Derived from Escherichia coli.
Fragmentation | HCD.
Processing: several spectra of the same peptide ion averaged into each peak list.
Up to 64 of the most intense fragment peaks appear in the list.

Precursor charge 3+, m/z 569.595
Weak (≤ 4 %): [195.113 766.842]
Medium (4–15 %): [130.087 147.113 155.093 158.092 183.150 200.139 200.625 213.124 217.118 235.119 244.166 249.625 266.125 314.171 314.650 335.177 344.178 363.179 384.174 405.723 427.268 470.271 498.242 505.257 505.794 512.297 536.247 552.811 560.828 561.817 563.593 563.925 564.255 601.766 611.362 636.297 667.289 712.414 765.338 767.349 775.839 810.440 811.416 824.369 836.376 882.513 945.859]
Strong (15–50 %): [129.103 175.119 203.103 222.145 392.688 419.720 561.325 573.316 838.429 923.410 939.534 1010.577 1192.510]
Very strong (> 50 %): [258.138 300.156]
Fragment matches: 175.119 y1+ +R; 505.257 y4+ +MQA; 636.297 y5+ +M; 765.338 y6+ +E; 836.376 y7+ +A; 923.410 y8+ +S; 1192.510 y11+ +PGD; 775.839 y14++ +SRD; 200.625 b3++ +RSR; 258.138 b4++ +D; 335.177 b6++ +PG; 392.688 b7++ +D; 536.247 b10++ +SAE; 601.766 b11++ +M; 667.289 b12++ +M; 158.092 y1-NH3+; 498.242 b4-NH3+; 249.625 b4-NH3++; 767.349 b7-NH3+; 384.174 b7-NH3++; 563.593 prec-H2O+++; 563.925 prec-NH3+++; 564.255 prec-NH3+++ 13C
Call: RSRDPGDSAEMMQAR, probability 99%
Modified residues: none
Share of listed intensity explained: 41%
Bond coverage: 11 of 14
Protein's organism: Escherichia coli
Order not fixed by the main ion series: S2-R3, P5-G6, Q13-A14